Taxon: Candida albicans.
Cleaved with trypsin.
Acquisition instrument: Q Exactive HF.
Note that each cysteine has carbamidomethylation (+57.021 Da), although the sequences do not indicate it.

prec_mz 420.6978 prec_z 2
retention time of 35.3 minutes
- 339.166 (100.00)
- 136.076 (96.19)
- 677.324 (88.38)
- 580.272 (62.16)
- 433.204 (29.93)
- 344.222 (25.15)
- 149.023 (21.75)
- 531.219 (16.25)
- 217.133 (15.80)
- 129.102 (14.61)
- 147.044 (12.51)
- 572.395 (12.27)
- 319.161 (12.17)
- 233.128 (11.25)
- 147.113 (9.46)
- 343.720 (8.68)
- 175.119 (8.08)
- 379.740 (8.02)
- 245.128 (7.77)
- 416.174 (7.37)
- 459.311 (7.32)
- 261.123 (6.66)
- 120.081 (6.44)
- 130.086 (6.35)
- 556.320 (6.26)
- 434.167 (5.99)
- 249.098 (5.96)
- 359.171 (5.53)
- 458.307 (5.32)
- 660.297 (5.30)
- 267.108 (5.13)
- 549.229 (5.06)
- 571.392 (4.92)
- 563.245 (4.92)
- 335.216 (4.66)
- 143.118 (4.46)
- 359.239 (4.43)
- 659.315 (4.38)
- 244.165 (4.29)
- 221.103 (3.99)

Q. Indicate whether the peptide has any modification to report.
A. None.

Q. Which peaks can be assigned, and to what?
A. 147.113 = y1+ | 319.161 = y3+ | 433.204 = y4+ | 580.272 = y5+ | 677.324 = y6+ | 339.166 = y6++ | 261.123 = b2+ | 129.102 = y1-H2O+ | 130.086 = y1-NH3+ | 416.174 = y4-NH3+ | 563.245 = y5-NH3+ | 659.315 = y6-H2O+ | 660.297 = y6-NH3+ | 233.128 = a2+ | 217.133 = internal PF-CO | 245.128 = internal PF | 359.171 = internal PFN | 434.167 = internal FNGD | 531.219 = internal PFNGD | 120.081 = imm. F | 136.076 = imm. Y

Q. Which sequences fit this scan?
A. YPFNGDK, 99%

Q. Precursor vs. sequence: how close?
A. With a calculated m/z of 420.6980, the error comes to -0.4 ppm.

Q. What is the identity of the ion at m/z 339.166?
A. The peak at m/z 339.166 comes from y6++, that is, the last 6 residues (PFNGDK), charge 2+.

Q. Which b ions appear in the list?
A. b2.

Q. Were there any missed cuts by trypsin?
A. No.